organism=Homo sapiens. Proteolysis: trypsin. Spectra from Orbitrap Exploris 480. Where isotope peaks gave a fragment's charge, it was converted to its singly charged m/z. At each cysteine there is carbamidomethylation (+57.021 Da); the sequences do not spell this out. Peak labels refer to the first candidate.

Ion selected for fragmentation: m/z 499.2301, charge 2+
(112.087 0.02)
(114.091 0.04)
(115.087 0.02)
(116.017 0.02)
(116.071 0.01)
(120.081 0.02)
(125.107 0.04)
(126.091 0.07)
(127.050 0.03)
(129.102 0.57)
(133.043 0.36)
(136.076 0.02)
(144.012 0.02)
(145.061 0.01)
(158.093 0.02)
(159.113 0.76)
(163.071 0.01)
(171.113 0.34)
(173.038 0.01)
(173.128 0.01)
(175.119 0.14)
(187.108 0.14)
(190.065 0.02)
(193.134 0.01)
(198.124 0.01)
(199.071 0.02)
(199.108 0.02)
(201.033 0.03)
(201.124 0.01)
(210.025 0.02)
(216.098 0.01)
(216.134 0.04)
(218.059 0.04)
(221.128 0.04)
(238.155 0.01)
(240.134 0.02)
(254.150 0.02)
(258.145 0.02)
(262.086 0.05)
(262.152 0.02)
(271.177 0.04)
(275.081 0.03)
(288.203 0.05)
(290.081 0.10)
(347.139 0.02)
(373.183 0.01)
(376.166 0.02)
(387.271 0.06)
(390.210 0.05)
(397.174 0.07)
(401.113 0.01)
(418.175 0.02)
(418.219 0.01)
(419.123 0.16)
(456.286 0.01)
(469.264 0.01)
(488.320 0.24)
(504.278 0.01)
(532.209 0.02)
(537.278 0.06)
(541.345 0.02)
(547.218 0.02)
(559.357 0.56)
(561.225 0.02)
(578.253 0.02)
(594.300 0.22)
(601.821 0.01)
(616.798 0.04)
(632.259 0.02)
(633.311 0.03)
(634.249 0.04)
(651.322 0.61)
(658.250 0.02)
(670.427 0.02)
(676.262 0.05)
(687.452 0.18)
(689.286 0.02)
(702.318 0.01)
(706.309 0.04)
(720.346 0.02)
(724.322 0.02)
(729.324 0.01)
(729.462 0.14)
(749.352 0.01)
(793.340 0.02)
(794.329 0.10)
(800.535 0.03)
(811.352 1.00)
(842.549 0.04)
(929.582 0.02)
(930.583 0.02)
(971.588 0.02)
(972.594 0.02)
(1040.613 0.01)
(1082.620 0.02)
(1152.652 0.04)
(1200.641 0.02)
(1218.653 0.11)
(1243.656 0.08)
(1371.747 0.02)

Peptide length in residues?
The peptide is 10 residues long.

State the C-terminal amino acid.
S, serine.

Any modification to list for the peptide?
The answer is no.

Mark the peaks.
ion	m/z
y8+	811.352
a2+	159.113
y7+	651.322
Imm-C(cam)	133.043
y6+	594.300
b2+	187.108
y8-NH3+	794.329
y8-H2O++	397.174
y5+	537.278
y4+	390.210
int. CG	218.059
y7-H2O+	633.311
int. CGG	275.081
Imm-F	120.081
y8-H2O+	793.340
int. CG-CO	190.065
b3+	347.139
Imm-R-NH3	112.087
y2+	163.071
y2-H2O+	145.061
int. GGFR	418.219
y3-H2O+	216.098
y4-NH3+	373.183

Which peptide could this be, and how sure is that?
SVCGGFRAGS (almost certain)